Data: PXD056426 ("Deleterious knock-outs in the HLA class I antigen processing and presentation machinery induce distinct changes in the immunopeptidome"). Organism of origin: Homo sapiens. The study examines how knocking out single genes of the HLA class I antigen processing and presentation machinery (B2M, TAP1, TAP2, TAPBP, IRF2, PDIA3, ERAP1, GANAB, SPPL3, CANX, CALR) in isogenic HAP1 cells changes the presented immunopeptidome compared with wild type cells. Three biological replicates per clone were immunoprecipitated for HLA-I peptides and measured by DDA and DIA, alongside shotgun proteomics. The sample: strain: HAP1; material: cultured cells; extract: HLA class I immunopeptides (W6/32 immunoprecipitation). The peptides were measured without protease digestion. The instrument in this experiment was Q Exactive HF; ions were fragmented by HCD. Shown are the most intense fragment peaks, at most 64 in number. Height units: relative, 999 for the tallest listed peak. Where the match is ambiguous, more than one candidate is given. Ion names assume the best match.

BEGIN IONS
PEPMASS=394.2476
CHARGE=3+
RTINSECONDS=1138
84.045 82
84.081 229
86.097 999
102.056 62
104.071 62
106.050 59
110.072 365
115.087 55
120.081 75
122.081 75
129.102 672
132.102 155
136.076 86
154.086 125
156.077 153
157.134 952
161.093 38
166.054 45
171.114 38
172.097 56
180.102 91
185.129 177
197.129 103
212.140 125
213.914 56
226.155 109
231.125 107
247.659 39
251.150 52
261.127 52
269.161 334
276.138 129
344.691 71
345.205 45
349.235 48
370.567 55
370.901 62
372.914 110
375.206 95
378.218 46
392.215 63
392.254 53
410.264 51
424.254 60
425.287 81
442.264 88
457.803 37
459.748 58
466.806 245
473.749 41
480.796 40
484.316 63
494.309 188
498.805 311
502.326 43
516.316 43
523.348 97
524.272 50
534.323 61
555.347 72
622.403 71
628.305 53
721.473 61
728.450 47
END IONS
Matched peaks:
| m/z | ion |
|---|---|
| 86.097 | immonium L/I |
| 157.134 | a2 |
| 110.072 | immonium H |
| 269.161 | y2 |
| 498.805 | y8²⁺ |
| 466.806 | y8-CH4SO²⁺ |
| 84.081 | immonium K-NH3 |
| 494.309 | y4 |
| 185.129 | b2 |
| 132.102 | y1 |
| 276.138 | M(ox)K internal |
| 372.914 | parent-CH4SO³⁺ |
| 226.155 | KP internal |
| 523.348 | y9-CH4SO²⁺ |
| 375.206 | M(ox)KV internal |
| 425.287 | y7²⁺ |
| 555.347 | y9²⁺ |
| 622.403 | y5 |
| 370.901 | y9³⁺ isotope |
| 721.473 | y6 |
| 370.567 | y9³⁺ |
| 261.127 | LM(ox) internal |
| 251.150 | y2-H2O |
| 516.316 | b9-H2O²⁺ |
| 247.659 | y4²⁺ |
Proposed peptide: ALM(ox)KVKPKHL [99%]
PTMs: oxidation on M3
Calculated monoisotopic mass: 1179.7162 Da
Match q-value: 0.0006
Protein match: Cyclin-G2 (CCNG2, Q16589)
Species: Homo sapiens
Residues whose order the peaks leave open: P7-K8